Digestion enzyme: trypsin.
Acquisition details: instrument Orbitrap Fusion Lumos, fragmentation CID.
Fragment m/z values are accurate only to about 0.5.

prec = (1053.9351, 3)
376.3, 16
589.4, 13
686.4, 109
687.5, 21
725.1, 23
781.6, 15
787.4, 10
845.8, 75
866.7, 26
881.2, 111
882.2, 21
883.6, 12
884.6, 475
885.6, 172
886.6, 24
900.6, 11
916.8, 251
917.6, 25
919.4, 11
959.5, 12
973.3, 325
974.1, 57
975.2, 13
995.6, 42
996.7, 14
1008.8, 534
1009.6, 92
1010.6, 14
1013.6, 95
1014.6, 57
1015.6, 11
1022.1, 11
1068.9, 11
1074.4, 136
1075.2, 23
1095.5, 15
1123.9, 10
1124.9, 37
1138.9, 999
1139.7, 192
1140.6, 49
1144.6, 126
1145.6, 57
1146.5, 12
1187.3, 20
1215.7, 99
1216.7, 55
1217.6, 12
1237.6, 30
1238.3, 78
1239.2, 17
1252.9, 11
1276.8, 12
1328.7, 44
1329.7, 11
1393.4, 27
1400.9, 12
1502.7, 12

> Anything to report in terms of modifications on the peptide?
Yes, report a TMT 6/10/11-plex tag on the N-terminus and a TMT 6/10/11-plex tag on K27.

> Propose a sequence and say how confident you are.
[+229.1629]-GLQVRPAPLSAELQAALAMEPTPGGVK[+229.1629]
Match probability: 99%

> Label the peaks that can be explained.
| m/z | ion |
|---|---|
| 686.4 | y5 |
| 884.6 | y7 |
| 1013.6 | y8 |
| 1144.6 | y9 |
| 1215.7 | y10 |
| 1328.7 | y11 |
| 725.1 | b12++ |
| 881.2 | b15++ |
| 916.8 | b16++ |
| 973.3 | b17++ |
| 1008.8 | b18++ |
| 1074.4 | b19++ |
| 1138.9 | b20++ |
| 1237.6 | b22++ |
| 866.7 | y7-H2O |
| 995.6 | y8-H2O |
| 687.5 | y5 M+1 |
| 885.6 | y7 M+1 |
| 996.7 | y8-H2O M+1 |
| 1014.6 | y8 M+1 |
| 1145.6 | y9 M+1 |
| 1216.7 | y10 M+1 |
| 1329.7 | y11 M+1 |

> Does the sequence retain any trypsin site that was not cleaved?
Count: 0.

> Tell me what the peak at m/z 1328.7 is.
At m/z 1328.7: y11, corresponding to the last 11 residues (LAMEPTPGGVK), charge 1+.